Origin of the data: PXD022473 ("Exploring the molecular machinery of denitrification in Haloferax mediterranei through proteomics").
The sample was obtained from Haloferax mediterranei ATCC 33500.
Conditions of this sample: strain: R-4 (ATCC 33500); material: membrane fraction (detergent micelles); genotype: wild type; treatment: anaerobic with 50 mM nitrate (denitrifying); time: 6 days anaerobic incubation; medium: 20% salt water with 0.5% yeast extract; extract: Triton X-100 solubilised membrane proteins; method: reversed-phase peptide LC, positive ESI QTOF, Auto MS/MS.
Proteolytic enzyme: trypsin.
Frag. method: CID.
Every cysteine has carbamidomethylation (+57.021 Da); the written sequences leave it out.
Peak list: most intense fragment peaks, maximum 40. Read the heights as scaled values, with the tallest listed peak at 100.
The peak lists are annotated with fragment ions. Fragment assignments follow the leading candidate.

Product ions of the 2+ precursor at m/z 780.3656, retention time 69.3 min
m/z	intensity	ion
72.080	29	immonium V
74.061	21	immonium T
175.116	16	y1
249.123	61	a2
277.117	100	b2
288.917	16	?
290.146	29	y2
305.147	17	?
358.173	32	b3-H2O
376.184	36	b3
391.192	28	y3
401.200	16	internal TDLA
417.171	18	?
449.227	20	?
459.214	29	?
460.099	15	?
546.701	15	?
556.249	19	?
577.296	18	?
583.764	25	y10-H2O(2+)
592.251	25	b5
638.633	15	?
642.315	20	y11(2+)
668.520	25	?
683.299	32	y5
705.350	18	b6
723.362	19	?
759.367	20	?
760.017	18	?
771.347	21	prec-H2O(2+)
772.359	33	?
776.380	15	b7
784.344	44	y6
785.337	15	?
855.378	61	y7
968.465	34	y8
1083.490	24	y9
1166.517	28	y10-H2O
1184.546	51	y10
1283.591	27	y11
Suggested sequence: EFVTDLATEYTDR, secure, 99%
Precursor mass error: +1.0 ppm | Matched intensity: 72% | Cleavages seen: 10 of 12 | Protein's organism: Haloferax mediterranei | Residues the ladder does not order: E1-F2, E9-Y10